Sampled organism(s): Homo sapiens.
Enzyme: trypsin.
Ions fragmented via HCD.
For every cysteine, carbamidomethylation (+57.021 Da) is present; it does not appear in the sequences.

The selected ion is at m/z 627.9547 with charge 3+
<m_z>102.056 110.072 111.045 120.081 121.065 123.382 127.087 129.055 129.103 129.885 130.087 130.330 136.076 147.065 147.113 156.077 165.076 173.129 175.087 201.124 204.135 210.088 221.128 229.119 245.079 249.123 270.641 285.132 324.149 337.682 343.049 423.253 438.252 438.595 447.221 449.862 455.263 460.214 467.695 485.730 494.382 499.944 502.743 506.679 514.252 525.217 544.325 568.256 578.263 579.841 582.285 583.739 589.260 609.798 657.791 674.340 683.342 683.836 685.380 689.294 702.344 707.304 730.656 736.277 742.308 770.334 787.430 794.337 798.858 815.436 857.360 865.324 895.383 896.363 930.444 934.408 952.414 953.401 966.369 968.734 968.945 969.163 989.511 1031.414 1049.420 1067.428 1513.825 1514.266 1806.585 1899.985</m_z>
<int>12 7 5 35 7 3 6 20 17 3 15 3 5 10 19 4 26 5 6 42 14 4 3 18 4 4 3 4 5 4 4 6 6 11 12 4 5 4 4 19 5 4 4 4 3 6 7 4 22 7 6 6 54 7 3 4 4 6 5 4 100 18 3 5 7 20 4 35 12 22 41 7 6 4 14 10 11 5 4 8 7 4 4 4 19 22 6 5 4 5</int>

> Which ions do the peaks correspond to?
702.344 → b6
589.260 → b5
201.124 → ID-CO internal
794.337 → y7
578.263 → y5
1067.428 → y10
815.436 → b7
147.113 → y1
1049.420 → y10-H2O
485.730 → b9-NH3^2+
229.119 → ID internal
707.304 → y6
129.103 → y1-H2O
130.087 → y1-NH3
204.135 → y2
930.444 → b8
102.056 → immonium E
447.221 → y4
952.414 → y9
895.383 → y8
525.217 → y10-H2O^2+
689.294 → y6-H2O
460.214 → b4
787.430 → a7
467.695 → y9-H2O^2+

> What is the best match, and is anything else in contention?
  SRSEEIIDGTSEMNEGK (0.99)

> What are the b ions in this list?
b4, b5, b6, b7 and b8.

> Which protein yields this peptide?
Sp110 nuclear body protein (SP110, Q9HB58), residues 346 to 362.